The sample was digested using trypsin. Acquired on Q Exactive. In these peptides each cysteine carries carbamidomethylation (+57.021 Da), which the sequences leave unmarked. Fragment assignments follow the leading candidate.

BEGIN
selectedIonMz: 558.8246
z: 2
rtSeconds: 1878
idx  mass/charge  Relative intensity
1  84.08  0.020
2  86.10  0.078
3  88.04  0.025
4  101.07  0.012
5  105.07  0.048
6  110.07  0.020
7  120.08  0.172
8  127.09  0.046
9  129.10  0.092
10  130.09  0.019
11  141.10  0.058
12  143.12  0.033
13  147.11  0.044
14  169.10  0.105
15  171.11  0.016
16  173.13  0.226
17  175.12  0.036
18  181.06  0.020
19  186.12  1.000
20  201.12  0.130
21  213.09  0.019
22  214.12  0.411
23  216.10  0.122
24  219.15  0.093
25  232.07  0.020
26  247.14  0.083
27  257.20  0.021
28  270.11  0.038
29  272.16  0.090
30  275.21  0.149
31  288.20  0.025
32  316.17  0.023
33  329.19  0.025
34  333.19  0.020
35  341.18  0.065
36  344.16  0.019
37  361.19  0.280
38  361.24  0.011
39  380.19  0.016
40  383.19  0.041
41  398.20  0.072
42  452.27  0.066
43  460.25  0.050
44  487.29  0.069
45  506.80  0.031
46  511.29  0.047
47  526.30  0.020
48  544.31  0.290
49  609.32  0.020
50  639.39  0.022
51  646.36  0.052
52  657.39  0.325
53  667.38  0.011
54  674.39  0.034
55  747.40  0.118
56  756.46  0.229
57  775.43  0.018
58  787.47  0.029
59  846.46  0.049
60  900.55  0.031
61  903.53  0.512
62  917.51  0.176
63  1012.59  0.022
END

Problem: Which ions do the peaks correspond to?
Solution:
ion	m/z
y1	147.11
y2	275.21
y4	487.29
y5	544.31
y6	657.39
y7	756.46
y8	903.53
y8^2	452.27
b2	214.12
b3	361.19
b4	460.25
y1-H2O	129.10
y1-NH3	130.09
y2-H2O	257.20
y5-H2O	526.30
y6-H2O	639.39
b3-NH3	344.16
a2	186.12
a3	333.19
internal IG-CO	143.12
internal IG	171.11
internal PD	213.09
internal VF-CO	219.15
internal VF	247.14
internal GPD	270.11
internal PDK	341.18
internal IGPD	383.19
internal GPDK	398.20
K-NH3 immonium	84.08
L/I immonium	86.10
D immonium	88.04
F immonium	120.08

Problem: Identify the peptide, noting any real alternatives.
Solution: NVFVIGPDKK - 99%

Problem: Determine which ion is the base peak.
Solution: The peak at m/z 186.12 belongs to a2, i.e. the first 2 residues (NV), charge 1+, minus CO.

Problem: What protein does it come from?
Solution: Anti-oxydant protein, AhpC/TSA family (FRAAL0302, Q0RTW8), residues 132 to 141.

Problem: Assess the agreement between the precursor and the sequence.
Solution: The deviation from the calculated m/z of 558.8242 is +0.7 ppm.

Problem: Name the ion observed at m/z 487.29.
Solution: What appears at m/z 487.29 is y4, namely the last 4 residues (PDKK), charge 1+.